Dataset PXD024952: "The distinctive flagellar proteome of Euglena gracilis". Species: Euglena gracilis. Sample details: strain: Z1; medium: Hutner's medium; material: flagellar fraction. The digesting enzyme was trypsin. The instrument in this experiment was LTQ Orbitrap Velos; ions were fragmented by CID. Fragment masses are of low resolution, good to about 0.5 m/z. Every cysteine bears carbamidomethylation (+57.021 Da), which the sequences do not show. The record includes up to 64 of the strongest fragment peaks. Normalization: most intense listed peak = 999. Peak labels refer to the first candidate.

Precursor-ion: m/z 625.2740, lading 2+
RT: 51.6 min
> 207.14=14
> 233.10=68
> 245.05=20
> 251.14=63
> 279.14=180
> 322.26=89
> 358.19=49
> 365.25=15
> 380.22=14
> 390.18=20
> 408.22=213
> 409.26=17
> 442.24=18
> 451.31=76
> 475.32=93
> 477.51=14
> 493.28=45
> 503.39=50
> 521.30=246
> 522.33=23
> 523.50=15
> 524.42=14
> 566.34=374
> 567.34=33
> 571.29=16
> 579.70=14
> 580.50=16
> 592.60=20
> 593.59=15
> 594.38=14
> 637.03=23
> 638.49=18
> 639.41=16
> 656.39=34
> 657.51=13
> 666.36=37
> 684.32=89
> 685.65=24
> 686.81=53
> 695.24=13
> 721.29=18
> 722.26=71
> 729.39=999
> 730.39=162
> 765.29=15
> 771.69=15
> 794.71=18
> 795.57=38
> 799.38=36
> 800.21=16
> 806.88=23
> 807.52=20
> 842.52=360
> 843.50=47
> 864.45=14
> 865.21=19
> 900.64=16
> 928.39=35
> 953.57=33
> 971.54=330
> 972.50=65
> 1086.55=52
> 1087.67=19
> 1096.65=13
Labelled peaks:
- 322.26: y2
- 451.31: y3
- 566.34: y4
- 729.39: y5
- 842.52: y6
- 971.54: y7
- 1086.55: y8
- 279.14: b2
- 408.22: b3
- 521.30: b4
- 684.32: b5
- 799.38: b6
- 928.39: b7
- 953.57: y7-H2O
- 503.39: b4-H2O
- 666.36: b5-H2O
- 251.14: a2
- 493.28: a4
- 656.39: a5
- 409.26: b3 isotope
- 522.33: b4 isotope
- 567.34: y4 isotope
- 730.39: y5 isotope
- 800.21: b6 isotope
- 843.50: y6 isotope
- 972.50: y7 isotope
- 1087.67: y8 isotope
Sequence: YDELYDEFR, probability 0.99
Mods: none; Formula: C57H76N12O20; Share of listed intensity explained: 81%; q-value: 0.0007; Protein match: Peroxiredoxin (prx4, W8VMP7); Stretches of unproven order: F8-R9